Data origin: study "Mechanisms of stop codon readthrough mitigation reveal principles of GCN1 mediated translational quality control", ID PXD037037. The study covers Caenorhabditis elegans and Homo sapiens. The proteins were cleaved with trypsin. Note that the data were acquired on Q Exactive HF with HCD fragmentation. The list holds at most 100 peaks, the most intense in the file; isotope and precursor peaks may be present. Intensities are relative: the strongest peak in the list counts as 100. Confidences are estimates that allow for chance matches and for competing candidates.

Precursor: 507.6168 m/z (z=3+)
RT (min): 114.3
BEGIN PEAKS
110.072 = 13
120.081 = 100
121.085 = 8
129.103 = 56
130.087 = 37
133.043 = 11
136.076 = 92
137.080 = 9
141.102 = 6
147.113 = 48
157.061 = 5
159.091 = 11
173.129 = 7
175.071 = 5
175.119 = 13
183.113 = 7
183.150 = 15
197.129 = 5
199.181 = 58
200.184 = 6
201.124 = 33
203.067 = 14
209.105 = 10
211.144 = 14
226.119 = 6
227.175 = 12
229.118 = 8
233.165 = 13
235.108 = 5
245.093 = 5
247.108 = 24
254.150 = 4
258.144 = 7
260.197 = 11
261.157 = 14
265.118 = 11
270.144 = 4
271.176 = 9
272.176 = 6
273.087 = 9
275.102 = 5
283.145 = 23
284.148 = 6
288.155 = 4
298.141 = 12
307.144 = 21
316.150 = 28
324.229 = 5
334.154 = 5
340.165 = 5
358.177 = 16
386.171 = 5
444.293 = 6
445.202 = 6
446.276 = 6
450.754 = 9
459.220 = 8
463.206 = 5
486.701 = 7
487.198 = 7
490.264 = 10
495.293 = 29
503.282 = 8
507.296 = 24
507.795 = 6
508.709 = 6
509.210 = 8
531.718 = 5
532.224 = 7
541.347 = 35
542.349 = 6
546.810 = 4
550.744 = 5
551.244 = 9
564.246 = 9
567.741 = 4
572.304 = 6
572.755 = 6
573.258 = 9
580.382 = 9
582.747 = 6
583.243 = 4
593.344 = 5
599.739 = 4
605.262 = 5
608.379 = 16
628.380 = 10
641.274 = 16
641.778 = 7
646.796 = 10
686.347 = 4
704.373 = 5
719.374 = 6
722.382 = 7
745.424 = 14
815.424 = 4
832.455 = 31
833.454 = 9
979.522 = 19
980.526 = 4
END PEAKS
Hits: {"LLSDLFSGK[Carbamidomethyl]ELNK": "favoured"}
What each peak is:
ion	m/z
immonium F	120.081
a2	199.181
y1-H2O	129.103
y1	147.113
y1-NH3	130.087
y7	832.455
int. LSD	316.150
y8	979.522
y6	745.424
y2	261.157
b2	227.175
int. LSD-H2O	298.141
y8++	490.264
y7 iso1	833.454
int. SGK[Carbamidomethyl]E	459.220
immonium F iso1	121.085
y4	503.282
a2 iso1	200.184
y12++	704.373
y8 iso1	980.526
b8-H2O	815.424
y9++	546.810